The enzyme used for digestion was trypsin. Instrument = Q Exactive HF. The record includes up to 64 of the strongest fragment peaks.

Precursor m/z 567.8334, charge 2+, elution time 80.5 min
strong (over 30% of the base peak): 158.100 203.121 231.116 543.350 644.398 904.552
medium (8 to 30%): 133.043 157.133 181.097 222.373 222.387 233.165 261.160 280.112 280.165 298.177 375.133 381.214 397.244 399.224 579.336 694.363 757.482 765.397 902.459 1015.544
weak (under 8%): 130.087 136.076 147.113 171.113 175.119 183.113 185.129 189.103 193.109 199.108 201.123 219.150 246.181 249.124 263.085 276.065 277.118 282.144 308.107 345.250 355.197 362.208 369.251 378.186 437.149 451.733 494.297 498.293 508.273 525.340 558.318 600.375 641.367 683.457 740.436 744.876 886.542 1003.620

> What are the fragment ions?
{"y1 +K": 147.113, "y2 +V": 246.181, "y3 +V": 345.250, "y5 +PT": 543.350, "y6 +T": 644.398, "y7 +L": 757.482, "y8 +F": 904.552, "y9 +V": 1003.620, "b2 +MV": 231.116, "b3 +F": 378.186, "y1-NH3": 130.087, "y5-H2O": 525.340, "y8-H2O": 886.542, "a2": 203.121, "internal TP-CO": 171.113, "internal TP-H2O": 181.097, "internal TV-H2O": 183.113, "internal TP": 199.108, "internal TV": 201.123, "internal FL-CO": 233.165, "internal FL": 261.160, "internal PTV-H2O": 280.165, "internal PTV": 298.177, "internal FLT": 362.208, "internal PTVV": 397.244, "internal TPTV": 399.224}

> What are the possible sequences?
MVFLTPTVVK (99%)

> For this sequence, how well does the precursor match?
Referenced to the computed m/z of 567.8332, the error is +0.3 ppm.

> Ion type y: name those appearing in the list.
y1, y2, y3, y5, y6, y7, y8 and y9.

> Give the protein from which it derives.
soluble epoxide hydrolase (KK1_031316, A0A151RX11), residues 244 to 253.

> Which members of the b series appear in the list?
b2 and b3.